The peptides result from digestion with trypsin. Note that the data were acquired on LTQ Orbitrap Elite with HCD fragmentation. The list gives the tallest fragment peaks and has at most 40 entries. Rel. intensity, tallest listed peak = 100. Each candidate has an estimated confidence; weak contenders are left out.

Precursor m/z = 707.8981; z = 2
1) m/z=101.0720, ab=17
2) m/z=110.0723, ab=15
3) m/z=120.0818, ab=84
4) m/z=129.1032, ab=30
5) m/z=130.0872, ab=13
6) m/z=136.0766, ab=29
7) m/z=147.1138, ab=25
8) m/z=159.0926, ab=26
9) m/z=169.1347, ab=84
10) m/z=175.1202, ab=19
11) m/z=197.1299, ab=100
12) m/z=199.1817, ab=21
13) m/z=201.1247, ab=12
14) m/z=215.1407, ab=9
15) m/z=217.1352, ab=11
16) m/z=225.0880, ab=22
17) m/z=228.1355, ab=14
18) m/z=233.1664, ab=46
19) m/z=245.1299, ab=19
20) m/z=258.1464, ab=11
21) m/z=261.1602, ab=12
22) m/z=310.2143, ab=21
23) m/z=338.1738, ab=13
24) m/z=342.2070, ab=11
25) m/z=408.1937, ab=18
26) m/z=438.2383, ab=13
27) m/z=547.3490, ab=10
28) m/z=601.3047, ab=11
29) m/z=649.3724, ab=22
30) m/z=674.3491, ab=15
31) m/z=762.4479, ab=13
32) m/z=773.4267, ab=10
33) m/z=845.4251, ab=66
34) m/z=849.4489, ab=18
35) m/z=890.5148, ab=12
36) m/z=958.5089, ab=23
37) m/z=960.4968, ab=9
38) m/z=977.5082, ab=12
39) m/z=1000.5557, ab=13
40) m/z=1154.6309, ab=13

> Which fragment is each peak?
y1	147.1138
y3	438.2383
y4	601.3047
y6	845.4251
y7	958.5089
y9	1154.6309
b2	261.1602
y1-H2O	129.1032
y1-NH3	130.0872
y2-NH3	258.1464
a2	233.1664
int(IPV)	310.2143
int(PFY)	408.1937
imm(Q)	101.0720
imm(F)	120.0818
imm(Y)	136.0766

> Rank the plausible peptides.
FIPVLPFYYQK
Estimated probability: 99%

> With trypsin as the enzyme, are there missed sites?
There are none.